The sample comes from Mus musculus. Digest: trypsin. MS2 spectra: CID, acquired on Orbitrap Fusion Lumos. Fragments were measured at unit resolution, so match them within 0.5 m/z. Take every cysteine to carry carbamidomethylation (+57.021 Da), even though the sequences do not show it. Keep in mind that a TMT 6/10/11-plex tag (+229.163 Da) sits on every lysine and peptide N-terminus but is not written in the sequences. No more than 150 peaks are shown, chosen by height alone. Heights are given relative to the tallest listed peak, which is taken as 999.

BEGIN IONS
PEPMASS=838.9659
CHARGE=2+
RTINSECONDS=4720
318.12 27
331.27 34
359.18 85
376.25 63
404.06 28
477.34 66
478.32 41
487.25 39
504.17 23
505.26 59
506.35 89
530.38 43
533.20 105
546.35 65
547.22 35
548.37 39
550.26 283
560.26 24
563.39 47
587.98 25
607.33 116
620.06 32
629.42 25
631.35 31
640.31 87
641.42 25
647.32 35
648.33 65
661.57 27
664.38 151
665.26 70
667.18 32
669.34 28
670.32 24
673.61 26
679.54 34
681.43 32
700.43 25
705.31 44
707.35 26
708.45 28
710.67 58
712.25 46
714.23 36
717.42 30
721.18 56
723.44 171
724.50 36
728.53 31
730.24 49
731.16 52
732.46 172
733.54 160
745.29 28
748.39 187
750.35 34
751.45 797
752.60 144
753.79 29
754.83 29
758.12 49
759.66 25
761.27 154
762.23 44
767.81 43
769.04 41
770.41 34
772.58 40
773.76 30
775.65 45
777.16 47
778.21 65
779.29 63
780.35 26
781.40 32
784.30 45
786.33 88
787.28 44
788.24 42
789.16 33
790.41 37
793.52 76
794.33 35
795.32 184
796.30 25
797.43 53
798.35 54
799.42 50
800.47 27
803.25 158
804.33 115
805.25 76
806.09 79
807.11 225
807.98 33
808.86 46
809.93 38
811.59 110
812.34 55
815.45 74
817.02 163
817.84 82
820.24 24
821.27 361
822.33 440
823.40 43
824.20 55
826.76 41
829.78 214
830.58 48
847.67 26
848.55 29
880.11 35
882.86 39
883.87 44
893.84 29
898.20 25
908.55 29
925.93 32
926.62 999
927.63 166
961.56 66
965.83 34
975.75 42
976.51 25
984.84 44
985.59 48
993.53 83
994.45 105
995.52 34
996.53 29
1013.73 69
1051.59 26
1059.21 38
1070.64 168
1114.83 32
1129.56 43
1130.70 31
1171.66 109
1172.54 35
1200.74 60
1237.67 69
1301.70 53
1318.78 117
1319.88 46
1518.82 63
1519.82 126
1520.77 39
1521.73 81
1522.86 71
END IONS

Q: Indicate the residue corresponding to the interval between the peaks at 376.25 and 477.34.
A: Taking the difference yields 101.09, in agreement with threonine (T), residue mass 101.05.

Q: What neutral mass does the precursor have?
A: Using (m/z − 1.00728) × 2, the mass is 1675.917 Da.

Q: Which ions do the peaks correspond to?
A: 331.27: a1; 359.18: b1; 376.25: y1; 477.34: y2; 506.35: b2; 530.38: y3-H2O; 548.37: y3; 607.33: b3; 664.38: b4; 665.26: b4 M+1; 723.44: a5; 732.46: y5; 751.45: b5; 752.60: b5 M+1; 811.59: y6-H2O; 848.55: b6; 908.55: y7-H2O; 926.62: y7; 927.63: y7 M+1; 1070.64: y9; 1129.56: b9; 1130.70: b9 M+1; 1171.66: y10; 1172.54: y10 M+1; 1200.74: b10; 1318.78: y11; 1319.88: y11 M+1

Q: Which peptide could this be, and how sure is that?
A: EFTGSPPPSATK
Probability: 99%
Lower-ranked matches: none

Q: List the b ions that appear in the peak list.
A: b1, b2, b3, b4, b5, b6, b9 and b10.

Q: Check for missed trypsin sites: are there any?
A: No, none.